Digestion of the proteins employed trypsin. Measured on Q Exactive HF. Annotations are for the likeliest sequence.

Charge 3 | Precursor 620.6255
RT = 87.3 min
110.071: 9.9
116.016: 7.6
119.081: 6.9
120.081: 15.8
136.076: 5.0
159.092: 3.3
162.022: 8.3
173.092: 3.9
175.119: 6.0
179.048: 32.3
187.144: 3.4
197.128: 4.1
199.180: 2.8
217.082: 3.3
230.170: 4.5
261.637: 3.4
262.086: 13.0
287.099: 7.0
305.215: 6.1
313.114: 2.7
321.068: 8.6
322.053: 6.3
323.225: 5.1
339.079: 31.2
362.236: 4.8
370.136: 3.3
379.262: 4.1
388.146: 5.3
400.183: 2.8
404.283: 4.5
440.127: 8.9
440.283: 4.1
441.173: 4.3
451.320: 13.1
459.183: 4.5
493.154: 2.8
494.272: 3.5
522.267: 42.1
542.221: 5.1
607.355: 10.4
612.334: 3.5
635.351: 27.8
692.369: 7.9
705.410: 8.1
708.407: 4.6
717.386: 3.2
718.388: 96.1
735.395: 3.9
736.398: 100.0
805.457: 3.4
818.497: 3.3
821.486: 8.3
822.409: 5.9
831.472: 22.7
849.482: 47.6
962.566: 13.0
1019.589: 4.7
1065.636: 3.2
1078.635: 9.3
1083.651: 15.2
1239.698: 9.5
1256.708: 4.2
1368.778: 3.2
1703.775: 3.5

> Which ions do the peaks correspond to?
y1 +C[Carbamidomethyl] 179.048 | y2 +C[Carbamidomethyl] 339.079 | y3 +T 440.127 | b1 +[TMTpro]-G 362.236 | b2 +C[Carbamidomethyl] 522.267 | b3 +I 635.351 | b4 +T 736.398 | b5 +I 849.482 | b6 +I 962.566 | b7 +G 1019.589 | y2-H2O 321.068 | y4-H2O 493.154 | b4-H2O 718.388 | b5-H2O 831.472 | a2 494.272 | a3 607.355 | a4 708.407 | a5 821.486 | int. TA 173.092 | int. DT 217.082 | int. TC[Carbamidomethyl] 262.086 | int. GGGD 287.099 | intact tag 305.215

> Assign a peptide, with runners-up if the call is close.
#1 [TMTpro]-GC[Carbamidomethyl]ITIIGGGDTATC[Carbamidomethyl]C[Carbamidomethyl], probability 0.99

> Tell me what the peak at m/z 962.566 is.
At m/z 962.566 the ion is b6, which denotes the first 6 residues (GCITII), charge 1+.

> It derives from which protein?
Phosphoglycerate kinase 1 (Pgk1, P16617), residues 366 to 380; it is shared, with other genes numbering 1.